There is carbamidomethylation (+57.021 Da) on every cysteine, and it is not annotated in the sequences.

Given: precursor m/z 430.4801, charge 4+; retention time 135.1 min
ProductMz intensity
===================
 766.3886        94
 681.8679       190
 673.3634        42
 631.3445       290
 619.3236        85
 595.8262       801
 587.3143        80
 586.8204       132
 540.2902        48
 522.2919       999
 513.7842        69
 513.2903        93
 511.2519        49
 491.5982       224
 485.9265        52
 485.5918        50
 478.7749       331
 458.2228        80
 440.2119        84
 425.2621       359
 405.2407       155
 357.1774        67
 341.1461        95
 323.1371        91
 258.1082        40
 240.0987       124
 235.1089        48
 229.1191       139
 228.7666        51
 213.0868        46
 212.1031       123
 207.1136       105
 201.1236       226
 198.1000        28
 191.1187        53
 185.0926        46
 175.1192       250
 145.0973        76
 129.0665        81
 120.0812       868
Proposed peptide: VEQTAFSFLRDHLR, 0.99
Modified residues: none
Theoretical neutral mass: 1717.8900 Da
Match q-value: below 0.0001
Taxon: Mus musculus
Observed mass: 1717.891 Da
Residues whose order the peaks leave open: V1-E2, L9-R10, H12-L13
Fragment matches:
522.2919	y8^2
120.0812	immonium F
595.8262	y9^2
425.2621	y3
478.7749	y7^2
631.3445	y10^2
175.1192	y1
201.1236	a2
681.8679	y11^2
405.2407	y6^2
229.1191	b2
586.8204	y9-H2O^2
240.0987	int EQ-H2O
207.1136	int FS-CO
513.2903	y8-H2O^2
440.2119	b4-H2O
587.3143	y9-NH3^2
458.2228	b4
357.1774	b3
511.2519	b5-H2O
540.2902	y4
235.1089	int FS
258.1082	int EQ

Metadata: Organism of origin: Mus musculus. Experimental condition: material: primary hepatocytes; genotype: liver-specific Cluh knockout. Proteolysis: trypsin. Peptides were fragmented with HCD and the spectra were recorded on Q Exactive.